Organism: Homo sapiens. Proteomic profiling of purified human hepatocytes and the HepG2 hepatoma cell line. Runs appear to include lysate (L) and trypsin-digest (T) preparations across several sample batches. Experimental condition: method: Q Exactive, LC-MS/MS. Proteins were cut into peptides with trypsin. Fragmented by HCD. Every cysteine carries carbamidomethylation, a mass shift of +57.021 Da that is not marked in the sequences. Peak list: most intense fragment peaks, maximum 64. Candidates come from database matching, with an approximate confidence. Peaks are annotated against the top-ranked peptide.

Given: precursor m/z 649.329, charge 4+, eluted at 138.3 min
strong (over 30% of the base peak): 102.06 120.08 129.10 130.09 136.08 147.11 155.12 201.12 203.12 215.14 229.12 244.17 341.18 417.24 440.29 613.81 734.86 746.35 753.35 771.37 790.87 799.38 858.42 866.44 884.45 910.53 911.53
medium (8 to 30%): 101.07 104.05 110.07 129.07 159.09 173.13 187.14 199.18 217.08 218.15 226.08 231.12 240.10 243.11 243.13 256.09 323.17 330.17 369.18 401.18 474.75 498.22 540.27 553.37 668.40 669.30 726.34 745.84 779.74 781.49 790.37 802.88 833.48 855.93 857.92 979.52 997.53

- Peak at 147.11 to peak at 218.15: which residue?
  The gap is 71.04, which matches alanine (A), residue mass 71.04.

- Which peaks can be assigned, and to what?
  y1 +K (147.11), y2 +A (218.15), y7 (833.48), y7^2+ (417.24), y8^2+ +D (474.75), y9^2+ +M (540.27), y10^2+ +F (613.81), y12^2+ +NQ (734.86), y13^2+ +E (799.38), y14^2+ +L (855.93), b6 (771.37), b7 +I (884.45), b8 +L (997.53), y1-H2O (129.10), y1-NH3 (130.09), y2-NH3 (201.12), y12-NH3^2+ (726.34), y13-H2O^2+ (790.37), y13-NH3^2+ (790.87), b2-H2O (240.10), b6-H2O (753.35), b7-H2O (866.44), b8-H2O (979.52), a1 (102.06), internal-LE-CO (215.14), internal-DI (229.12), internal-NQ (243.11), internal-LE (243.13), internal-RED (401.18), Q immonium (101.07), M immonium (104.05), F immonium (120.08)

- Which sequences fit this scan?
  EQIREDILENQFMDSRMQLAK
Conf.: 0.99

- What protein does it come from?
  Glutathione S-transferase Mu 2 (GSTM2, P28161), residues 93 to 113.

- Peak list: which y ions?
  y1, y2, y7, y8, y9, y10, y12, y13 and y14.